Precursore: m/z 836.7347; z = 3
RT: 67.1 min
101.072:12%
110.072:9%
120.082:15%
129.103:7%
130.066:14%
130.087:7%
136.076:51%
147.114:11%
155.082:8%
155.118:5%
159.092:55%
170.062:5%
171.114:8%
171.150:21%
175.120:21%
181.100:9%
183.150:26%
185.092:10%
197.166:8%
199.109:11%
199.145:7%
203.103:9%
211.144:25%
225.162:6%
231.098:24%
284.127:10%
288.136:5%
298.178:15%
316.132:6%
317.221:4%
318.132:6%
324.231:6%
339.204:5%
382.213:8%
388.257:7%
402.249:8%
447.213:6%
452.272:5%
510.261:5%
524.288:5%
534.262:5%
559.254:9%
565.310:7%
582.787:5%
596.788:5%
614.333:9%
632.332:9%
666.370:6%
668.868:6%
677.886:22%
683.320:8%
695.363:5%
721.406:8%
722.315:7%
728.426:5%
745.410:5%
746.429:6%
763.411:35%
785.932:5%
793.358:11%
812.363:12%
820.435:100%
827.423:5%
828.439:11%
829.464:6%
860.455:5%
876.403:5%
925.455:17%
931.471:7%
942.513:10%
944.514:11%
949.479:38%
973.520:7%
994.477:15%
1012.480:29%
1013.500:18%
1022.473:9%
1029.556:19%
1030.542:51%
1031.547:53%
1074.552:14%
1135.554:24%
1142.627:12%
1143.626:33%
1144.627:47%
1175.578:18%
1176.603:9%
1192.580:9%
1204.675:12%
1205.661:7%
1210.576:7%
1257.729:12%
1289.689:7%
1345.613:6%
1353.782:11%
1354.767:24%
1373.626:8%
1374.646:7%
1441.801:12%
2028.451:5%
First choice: VDLSHMELSPTYWEGPTYQVR
Est. probability: 99%
PTMs: none | Chemical formula: C113H166N28O35S | Calculated mass: 2507.1791 Da | Explained intensity: 37% | Bond coverage: 12 of 20 | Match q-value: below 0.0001 | Species: Saccharomyces cerevisiae | Order taken from the database: V1-M6, P10-T11, P16-T17, Q19-V20
Peak annotations: 101.072: imm Q; 110.072: imm H; 136.076: imm Y; 159.092: imm W; 175.120: y1; 284.127: EGP internal; 298.178: LSP internal; 382.213: y6(2+); 402.249: y3; 534.262: b5-18; 565.310: y4; 596.788: b11-18(2+); 683.320: b6; 745.410: y6-18; 763.411: y6; 812.363: b7; 820.435: y7; 925.455: b8; 931.471: y8-18; 949.479: y8; 994.477: b9-18; 1012.480: b9; 1135.554: y9; 1192.580: b11-18; 1210.576: b11
Further peaks fit a co-eluting peptide: TESPIISNTLYYIR, charge 2, m/z 835.45; its peaks: 231.098: b2; 318.132: b3; 614.333: y4; 942.513: y7; 1142.627: y9

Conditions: Sample organism: Saccharomyces cerevisiae. Recorded for this sample: material: mitochondria; genotype: wild type; method: Orbitrap Exploris 480, DDA positive mode. Enzyme used for proteolysis: trypsin. The data were collected using HCD fragmentation.